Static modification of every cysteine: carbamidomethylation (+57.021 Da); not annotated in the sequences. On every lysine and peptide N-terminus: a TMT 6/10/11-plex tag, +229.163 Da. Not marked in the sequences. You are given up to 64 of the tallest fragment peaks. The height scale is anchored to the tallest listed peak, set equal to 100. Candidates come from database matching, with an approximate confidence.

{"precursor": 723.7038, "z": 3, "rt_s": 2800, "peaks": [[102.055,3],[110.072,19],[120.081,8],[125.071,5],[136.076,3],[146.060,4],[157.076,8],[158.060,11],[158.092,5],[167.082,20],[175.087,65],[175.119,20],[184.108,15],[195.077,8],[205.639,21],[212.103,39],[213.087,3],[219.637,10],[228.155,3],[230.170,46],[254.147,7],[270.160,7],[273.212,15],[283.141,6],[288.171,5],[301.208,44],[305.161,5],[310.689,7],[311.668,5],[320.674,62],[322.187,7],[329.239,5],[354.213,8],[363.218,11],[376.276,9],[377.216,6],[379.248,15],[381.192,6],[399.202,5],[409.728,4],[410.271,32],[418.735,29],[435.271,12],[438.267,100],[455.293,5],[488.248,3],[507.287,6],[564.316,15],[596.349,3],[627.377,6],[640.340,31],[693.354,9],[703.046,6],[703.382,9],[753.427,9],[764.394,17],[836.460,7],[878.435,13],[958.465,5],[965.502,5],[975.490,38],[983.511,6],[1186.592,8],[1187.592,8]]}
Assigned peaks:
- immonium E, 102.055
- immonium H, 110.072
- immonium F, 120.081
- y1-NH3, 158.092
- y1, 175.119
- internal PN-CO, 184.108
- internal PN, 212.103
- b2 2+, 219.637
- tag ion, 230.170
- a1, 273.212
- internal PNA, 283.141
- b1, 301.208
- y2-NH3, 305.161
- b3-H2O 2+, 311.668
- b3 2+, 320.674
- y2, 322.187
- b4 2+, 377.216
- a2, 410.271
- b5-H2O 2+, 418.735
- y3, 435.271
- b2, 438.267
- y8 2+, 488.248
- y4, 564.316
- b3, 640.340
- y5, 693.354
- b4, 753.427
- y6, 764.394
- b5-H2O, 836.460
- y7, 878.435
- y8-NH3, 958.465
- b6-H2O, 965.502
- y8, 975.490
- b6, 983.511
- y10, 1186.592
- y10 13C, 1187.592
Peptide call: AHW(+15.99)LTEPNPNAEELFR [good]
PTMs: oxidation on W3
Theoretical neutral mass: 2168.0854 Da
Mass error: +1.9 ppm
Share of listed intensity explained: 71%
Backbone bonds with an ion: 13 of 15
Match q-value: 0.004
Precursor neutral mass: 2168.090 Da

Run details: The sample analysed here came from Mus musculus. The sample: strain: C57BL/6 background; material: tibialis anterior muscle; health: mixed: healthy and Duchenne muscular dystrophy models; multiplexed genotypes: wild type, mdx, mdx52 (3 mice each); fraction: IEF fraction 69. Digestion of the proteins employed trypsin. Precursors were fragmented using HCD; instrument: Q Exactive.